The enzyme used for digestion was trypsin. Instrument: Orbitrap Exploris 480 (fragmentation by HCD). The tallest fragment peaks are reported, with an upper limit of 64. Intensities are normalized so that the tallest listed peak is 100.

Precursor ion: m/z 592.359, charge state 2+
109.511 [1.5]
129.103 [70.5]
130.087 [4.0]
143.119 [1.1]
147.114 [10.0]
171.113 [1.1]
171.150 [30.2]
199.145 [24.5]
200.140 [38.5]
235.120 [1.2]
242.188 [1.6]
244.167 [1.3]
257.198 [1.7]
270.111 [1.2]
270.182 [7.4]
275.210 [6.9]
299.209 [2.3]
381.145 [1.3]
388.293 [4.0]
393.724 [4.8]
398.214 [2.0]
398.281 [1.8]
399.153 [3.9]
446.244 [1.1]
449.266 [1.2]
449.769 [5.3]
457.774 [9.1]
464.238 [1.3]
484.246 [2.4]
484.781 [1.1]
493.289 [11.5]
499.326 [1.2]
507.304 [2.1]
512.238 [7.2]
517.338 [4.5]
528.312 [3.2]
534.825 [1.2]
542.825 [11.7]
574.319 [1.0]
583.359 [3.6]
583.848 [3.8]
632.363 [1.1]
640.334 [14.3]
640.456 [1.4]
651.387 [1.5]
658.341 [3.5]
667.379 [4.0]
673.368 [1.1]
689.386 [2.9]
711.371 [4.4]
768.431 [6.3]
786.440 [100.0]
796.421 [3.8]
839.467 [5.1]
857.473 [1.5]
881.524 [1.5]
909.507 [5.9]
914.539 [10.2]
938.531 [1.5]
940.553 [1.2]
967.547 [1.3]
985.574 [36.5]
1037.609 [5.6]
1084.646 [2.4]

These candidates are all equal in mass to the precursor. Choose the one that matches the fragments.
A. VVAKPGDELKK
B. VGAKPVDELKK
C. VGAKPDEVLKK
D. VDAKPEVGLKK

VVAKPGDELKK, listed as A. Per candidate, the matched b and y ions number 21 for A, 11 for B, 8 for C and 9 for D.

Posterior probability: 0.99
Interpreted peaks: 147.114 -> y1, 275.210 -> y2, 388.293 -> y3, 517.338 -> y4, 632.363 -> y5, 689.386 -> y6, 786.440 -> y7, 393.724 -> y7^2+, 914.539 -> y8, 457.774 -> y8^2+, 985.574 -> y9, 493.289 -> y9^2+, 1084.646 -> y10, 542.825 -> y10^2+, 199.145 -> b2, 270.182 -> b3, 398.281 -> b4, 667.379 -> b7, 796.421 -> b8, 909.507 -> b9, 1037.609 -> b10, 129.103 -> y1-H2O, 130.087 -> y1-NH3, 257.198 -> y2-H2O, 499.326 -> y4-H2O, 768.431 -> y7-H2O, 449.266 -> y8-NH3^2+, 484.781 -> y9-NH3^2+, 171.150 -> a2, 242.188 -> a3, 583.359 -> precursor-H2O^2+, 583.848 -> precursor-NH3^2+, 143.119 -> internal-VA-CO, 171.113 -> internal-VA, 200.140 -> internal-AK, 270.111 -> internal-PGD, 299.209 -> internal-VAK, 399.153 -> internal-PGDE, 512.238 -> internal-PGDEL, 640.334 -> internal-PGDELK